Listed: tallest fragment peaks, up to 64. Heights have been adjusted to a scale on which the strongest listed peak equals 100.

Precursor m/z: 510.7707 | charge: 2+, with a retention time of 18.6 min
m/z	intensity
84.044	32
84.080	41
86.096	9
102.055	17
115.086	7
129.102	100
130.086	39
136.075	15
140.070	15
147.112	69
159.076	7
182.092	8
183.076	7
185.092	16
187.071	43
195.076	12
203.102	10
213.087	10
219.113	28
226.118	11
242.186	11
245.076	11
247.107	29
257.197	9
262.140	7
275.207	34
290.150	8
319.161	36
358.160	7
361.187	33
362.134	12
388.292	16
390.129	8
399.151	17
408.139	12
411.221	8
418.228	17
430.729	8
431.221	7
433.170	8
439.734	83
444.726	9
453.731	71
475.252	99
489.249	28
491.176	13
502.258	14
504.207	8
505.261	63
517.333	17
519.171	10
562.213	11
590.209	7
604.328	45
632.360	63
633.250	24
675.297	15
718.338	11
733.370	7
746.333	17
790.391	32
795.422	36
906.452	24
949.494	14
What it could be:
* AAT[Dehydrated]YDEIKK (probable)
Molecular formula: C46H73N11O15
Labelled peaks: 129.102 y1-H2O+, 475.252 y8++, 439.734 y7++, 147.112 y1+, 632.360 y5+, 84.080 Imm-K-NH3, 130.086 y1-NH3+, 795.422 y6+, 275.207 y2+, 84.044 Imm-E-H2O, 633.250 b6+, 102.055 Imm-E, 746.333 b7+, 517.333 y4+, 388.292 y3+, 136.075 Imm-Y, 502.258 p-NH3++, 949.494 y8+, 491.176 T[Dehydrated]YDE internal, 362.134 T[Dehydrated]YD internal, 408.139 YDE internal, 226.118 b3+, 718.338 a7+, 257.197 y2-H2O+, 86.096 Imm-L/I, 504.207 b5+, 433.170 AT[Dehydrated]YD internal, 390.129 YDE-H2O internal, 430.729 y7-H2O++, 115.086 a2+, 358.160 DEI internal, 431.221 y7-NH3++

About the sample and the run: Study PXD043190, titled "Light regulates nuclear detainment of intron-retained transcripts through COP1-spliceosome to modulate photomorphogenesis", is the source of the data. Organism(s): Arabidopsis thaliana. Conditions of this sample: genotype: DCS3 overexpression (HA tag); treatment: immunoprecipitation bait DCS3 (HA tag). Cleaved with trypsin. Instrument and fragmentation method: Orbitrap Fusion, HCD.